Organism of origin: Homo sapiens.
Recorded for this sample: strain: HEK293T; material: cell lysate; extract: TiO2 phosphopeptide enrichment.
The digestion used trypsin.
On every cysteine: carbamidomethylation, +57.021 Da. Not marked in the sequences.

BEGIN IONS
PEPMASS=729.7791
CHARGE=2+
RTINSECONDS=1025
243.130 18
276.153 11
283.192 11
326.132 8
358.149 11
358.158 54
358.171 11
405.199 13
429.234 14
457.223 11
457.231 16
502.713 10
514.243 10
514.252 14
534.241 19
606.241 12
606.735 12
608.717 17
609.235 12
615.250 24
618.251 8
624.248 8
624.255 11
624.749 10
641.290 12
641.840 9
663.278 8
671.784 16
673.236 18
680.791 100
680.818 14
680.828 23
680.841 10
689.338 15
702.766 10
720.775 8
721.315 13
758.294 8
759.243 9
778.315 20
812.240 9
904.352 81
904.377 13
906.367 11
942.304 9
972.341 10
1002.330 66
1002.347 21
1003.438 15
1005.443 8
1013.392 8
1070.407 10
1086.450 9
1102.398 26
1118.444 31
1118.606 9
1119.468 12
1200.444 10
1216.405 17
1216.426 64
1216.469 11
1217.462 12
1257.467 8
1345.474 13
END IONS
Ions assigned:
  276.153 y2
  405.199 y3
  534.241 y4
  663.278 y5
  778.315 y6
  1002.330 y8
  1216.426 y10
  608.717 y10²⁺
  1345.474 y11
  673.236 y11²⁺
  243.130 b2
  358.158 b3
  457.231 b4
  514.252 b5
  904.352 y8-H3PO4
  1003.438 y9-H3PO4
  1118.444 y10-H3PO4
  624.248 y11-H3PO4²⁺
  429.234 a4
  680.791 precursor-H3PO4²⁺
  720.775 precursor-H2O²⁺
  624.749 y11-H3PO4²⁺ M+1
What it could be: {"IEDVGS[Phospho]DEEEEK": "secure"}
Modified residues: phosphorylation on S6 | Precursor error: -0.7 ppm | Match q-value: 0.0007 | Cleavage: one end was not made by the enzyme